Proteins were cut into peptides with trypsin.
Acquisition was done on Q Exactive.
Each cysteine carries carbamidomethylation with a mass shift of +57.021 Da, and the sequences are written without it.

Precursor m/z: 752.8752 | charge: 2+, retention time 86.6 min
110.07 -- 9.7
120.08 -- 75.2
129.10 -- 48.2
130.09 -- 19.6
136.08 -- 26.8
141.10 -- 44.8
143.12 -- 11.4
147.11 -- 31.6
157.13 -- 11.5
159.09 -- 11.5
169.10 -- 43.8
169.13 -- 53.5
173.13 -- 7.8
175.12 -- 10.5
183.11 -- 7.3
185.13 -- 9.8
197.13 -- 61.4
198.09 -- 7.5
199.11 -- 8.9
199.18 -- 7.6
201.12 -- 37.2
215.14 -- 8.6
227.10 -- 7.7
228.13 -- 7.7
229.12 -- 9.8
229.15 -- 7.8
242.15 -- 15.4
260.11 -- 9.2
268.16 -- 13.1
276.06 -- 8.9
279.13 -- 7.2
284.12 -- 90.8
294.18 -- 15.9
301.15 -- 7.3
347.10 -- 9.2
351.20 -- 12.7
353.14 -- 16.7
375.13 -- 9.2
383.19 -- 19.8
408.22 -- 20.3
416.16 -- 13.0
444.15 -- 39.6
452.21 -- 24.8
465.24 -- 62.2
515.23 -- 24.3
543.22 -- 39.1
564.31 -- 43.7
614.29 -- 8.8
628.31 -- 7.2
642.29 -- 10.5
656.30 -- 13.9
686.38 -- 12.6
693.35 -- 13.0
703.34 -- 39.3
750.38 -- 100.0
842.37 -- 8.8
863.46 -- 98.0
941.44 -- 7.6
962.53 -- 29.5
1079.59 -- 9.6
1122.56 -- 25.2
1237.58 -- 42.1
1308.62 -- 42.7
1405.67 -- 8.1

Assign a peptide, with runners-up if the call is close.
VPADCVLGEVGGGFK
Certainty: very high, 99%
Not ruled out: none

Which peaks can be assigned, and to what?
120.08	imm F
129.10	y(1)-H2O
130.09	y(1)-NH3
141.10	int PA-CO
147.11	y(1)
169.10	int PA
169.13	a(2)
197.13	b(2)
201.12	int EV-CO
229.12	int EV
260.11	int CV
268.16	b(3)
276.06	int DC
284.12	int PAD
294.18	y(2)
347.10	int ADC
351.20	y(3)
375.13	int DCV
383.19	b(4)
408.22	y(4)
444.15	int PADC
465.24	y(5)
515.23	a(5)
543.22	b(5)
564.31	y(6)
614.29	a(6)
642.29	b(6)
656.30	int PADCVL
693.35	y(7)
703.34	y(14)^2
750.38	y(8)
863.46	y(9)
941.44	b(9)
962.53	y(10)
1122.56	y(11)
1237.58	y(12)
1308.62	y(13)
1405.67	y(14)